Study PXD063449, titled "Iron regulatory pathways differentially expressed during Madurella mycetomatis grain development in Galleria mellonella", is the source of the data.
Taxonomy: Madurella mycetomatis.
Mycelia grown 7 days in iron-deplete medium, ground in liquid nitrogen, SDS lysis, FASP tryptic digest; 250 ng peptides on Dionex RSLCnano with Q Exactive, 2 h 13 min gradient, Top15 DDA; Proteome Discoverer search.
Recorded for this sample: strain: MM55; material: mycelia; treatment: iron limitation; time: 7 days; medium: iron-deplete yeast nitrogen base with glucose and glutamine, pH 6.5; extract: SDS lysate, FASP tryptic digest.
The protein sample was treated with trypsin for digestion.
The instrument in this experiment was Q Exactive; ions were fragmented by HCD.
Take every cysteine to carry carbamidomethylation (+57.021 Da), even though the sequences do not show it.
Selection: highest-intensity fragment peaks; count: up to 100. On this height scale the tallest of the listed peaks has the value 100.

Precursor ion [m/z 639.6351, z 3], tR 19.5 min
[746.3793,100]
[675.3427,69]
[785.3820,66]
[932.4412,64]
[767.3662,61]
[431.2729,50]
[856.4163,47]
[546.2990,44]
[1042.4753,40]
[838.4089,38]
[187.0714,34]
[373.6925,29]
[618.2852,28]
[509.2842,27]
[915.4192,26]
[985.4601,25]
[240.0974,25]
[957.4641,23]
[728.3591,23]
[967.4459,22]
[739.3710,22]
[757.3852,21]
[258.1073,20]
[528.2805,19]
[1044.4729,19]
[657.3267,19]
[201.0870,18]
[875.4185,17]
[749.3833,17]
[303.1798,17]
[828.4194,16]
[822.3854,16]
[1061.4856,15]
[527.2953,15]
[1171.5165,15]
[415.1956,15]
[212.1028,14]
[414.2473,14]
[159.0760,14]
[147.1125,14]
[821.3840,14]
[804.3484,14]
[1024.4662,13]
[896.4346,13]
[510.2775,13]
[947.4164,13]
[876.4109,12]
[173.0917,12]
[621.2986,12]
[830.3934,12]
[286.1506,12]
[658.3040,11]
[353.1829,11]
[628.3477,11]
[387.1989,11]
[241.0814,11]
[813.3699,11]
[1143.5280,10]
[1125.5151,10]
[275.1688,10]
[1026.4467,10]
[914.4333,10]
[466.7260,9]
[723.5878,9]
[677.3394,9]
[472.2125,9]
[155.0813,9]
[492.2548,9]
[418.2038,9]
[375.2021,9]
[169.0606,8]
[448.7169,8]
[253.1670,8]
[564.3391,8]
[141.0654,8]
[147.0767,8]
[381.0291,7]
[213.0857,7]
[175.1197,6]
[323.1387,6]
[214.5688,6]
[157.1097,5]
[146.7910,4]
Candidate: EQLREEAEGEAEDRQK
Match confidence: 0.99
Modified residues: none
Monoisotopic mass: 1915.8872 Da
Intensity explained: 76%
Bonds covered: 12 of 15
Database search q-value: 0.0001
From protein: N-terminal acetyltransferase A complex catalytic subunit ard1 (MMYC01_201128, A0A175WDU4)
Position in protein: 166-181
Organism: Madurella mycetomatis
Interpreted peaks: 147.11: y(1), 275.17: y(2), 431.27: y(3), 546.30: y(4), 675.34: y(5), 746.38: y(6), 373.69: y(6)++, 875.42: y(7), 932.44: y(8), 466.73: y(8)++, 1061.49: y(9), 830.39: y(14)++, 258.11: b(2), 527.30: b(4), 785.38: b(6), 856.42: b(7), 985.46: b(8), 1042.48: b(9), 1171.52: b(10), 414.25: y(3)-NH3, 528.28: y(4)-H2O, 657.33: y(5)-H2O, 658.30: y(5)-NH3, 728.36: y(6)-H2O, 914.43: y(8)-H2O, 915.42: y(8)-NH3, 1044.47: y(9)-NH3, 821.38: y(14)-H2O++, 240.10: b(2)-H2O, 241.08: b(2)-NH3, 353.18: b(3)-H2O, 509.28: b(4)-H2O, 767.37: b(6)-H2O, 838.41: b(7)-H2O, 967.45: b(8)-H2O, 1024.47: b(9)-H2O, 757.39: a(6), 828.42: a(7), 957.46: a(8), 1143.53: a(10), 159.08: int. EG-CO, 169.06: int. EG-H2O, 173.09: int. EA-CO, 187.07: int. EG, 201.09: int. EA, 286.15: int. RE, 415.20: int. REE, 472.21: int. AEDR